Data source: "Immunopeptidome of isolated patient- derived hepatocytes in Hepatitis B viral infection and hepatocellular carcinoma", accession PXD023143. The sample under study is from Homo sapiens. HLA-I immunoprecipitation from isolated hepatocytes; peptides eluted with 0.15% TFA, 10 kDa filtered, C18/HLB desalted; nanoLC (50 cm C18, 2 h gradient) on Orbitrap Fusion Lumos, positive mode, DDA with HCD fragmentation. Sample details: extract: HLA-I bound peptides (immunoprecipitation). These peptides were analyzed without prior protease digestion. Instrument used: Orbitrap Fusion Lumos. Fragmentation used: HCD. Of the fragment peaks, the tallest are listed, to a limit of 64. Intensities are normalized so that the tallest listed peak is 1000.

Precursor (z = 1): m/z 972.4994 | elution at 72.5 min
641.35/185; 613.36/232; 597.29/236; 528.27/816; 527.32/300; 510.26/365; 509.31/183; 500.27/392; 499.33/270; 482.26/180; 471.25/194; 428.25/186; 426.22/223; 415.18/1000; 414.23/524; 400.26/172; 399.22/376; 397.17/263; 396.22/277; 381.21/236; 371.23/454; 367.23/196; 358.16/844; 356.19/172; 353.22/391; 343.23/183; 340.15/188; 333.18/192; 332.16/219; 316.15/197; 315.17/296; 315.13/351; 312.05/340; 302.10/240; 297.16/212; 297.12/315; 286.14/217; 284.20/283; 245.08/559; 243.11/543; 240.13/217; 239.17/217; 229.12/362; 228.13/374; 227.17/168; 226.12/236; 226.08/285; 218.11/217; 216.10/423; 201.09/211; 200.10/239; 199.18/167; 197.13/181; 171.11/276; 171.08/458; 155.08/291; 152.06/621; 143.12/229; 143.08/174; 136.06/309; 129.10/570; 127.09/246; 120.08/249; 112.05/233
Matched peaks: {"y2 +QA": 218.11, "y3 +N": 332.16, "b2 +GL": 171.11, "b3 +I": 284.20, "b4 +D": 399.22, "b5 +E": 528.27, "b6 +L": 641.35, "y2-H2O": 200.10, "b4-H2O": 381.21, "b5-H2O": 510.26, "a2": 143.12, "a4": 371.23, "a5": 500.27, "a6": 613.36}
Best candidate: GLIDELNQA (99%)
PTMs: none
Formula: C41H69N11O16
Calculated monoisotopic mass: 971.4924 Da
Mass error: -0.3 ppm
Backbone bonds with an ion: 6 of 8
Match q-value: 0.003
Taxon: Homo sapiens
Measured neutral mass: 971.492 Da